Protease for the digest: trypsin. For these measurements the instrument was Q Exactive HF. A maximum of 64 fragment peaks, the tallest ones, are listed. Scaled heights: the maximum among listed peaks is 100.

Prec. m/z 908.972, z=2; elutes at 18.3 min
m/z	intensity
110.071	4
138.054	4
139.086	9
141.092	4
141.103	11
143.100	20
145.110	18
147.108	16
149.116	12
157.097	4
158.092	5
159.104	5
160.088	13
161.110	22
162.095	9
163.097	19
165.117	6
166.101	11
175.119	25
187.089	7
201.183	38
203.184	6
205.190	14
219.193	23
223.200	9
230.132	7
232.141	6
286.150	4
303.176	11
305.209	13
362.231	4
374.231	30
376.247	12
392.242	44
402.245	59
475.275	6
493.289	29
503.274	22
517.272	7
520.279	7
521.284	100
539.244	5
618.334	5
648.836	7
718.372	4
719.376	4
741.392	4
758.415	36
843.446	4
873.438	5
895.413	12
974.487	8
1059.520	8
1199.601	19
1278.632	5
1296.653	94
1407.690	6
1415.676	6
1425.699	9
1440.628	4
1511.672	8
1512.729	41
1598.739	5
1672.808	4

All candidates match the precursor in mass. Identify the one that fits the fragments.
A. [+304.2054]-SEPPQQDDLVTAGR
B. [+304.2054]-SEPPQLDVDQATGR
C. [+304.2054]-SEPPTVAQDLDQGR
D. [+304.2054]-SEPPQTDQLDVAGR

D
Matches among the b and y ions: 12 for A, 11 for B, 9 for C and 18 for D.

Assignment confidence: near certain, 99%
Peaks accounted for: 158.092 y1-NH3, 175.119 y1, 232.141 y2, 286.150 y3-NH3, 303.176 y3, 305.209 intact tag, 392.242 b1, 402.245 y4, 493.289 a2, 503.274 b2-H2O, 517.272 y5, 521.284 b2, 539.244 internal PPQTD, 618.334 b3, 648.836 y12 2+, 741.392 y7-NH3, 758.415 y7, 843.446 b5, 873.438 y8, 974.487 y9, 1059.520 b7, 1199.601 y11, 1278.632 y12-H2O, 1296.653 y12, 1407.690 y13-H2O, 1415.676 b10, 1425.699 y13